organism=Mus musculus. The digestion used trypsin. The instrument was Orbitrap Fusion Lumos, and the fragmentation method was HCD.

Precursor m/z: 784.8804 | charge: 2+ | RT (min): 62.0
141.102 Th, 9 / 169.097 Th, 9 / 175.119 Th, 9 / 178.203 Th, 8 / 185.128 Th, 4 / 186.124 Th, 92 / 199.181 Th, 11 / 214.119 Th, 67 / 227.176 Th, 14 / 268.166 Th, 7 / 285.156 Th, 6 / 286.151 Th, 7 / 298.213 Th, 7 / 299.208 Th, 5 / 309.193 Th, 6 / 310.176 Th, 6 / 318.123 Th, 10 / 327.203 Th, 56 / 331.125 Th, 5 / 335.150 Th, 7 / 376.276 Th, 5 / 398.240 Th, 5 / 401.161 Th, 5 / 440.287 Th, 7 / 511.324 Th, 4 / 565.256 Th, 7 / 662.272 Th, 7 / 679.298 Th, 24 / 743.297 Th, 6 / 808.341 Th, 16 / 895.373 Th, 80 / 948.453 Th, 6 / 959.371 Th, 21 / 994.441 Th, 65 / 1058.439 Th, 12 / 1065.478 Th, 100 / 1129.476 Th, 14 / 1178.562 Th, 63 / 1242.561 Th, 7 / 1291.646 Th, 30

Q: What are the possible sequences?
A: NVLLAVSENFM[+15.9949]C[+57.0215]R, 0.99

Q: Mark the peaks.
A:
  175.119 y1
  186.124 a2
  214.119 b2
  298.213 internal LLA
  299.208 a3
  309.193 b3-18
  310.176 b3-17
  318.123 y2-17
  327.203 b3
  331.125 internal SEN
  335.150 y2
  440.287 b4
  511.324 b5
  565.256 y4-64
  679.298 y5-64
  743.297 y5
  808.341 y6-64
  895.373 y7-64
  959.371 y7
  994.441 y8-64
  1058.439 y8
  1065.478 y9-64
  1129.476 y9
  1178.562 y10-64
  1242.561 y10
  1291.646 y11-64

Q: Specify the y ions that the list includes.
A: y1, y2, y5, y7, y8, y9 and y10.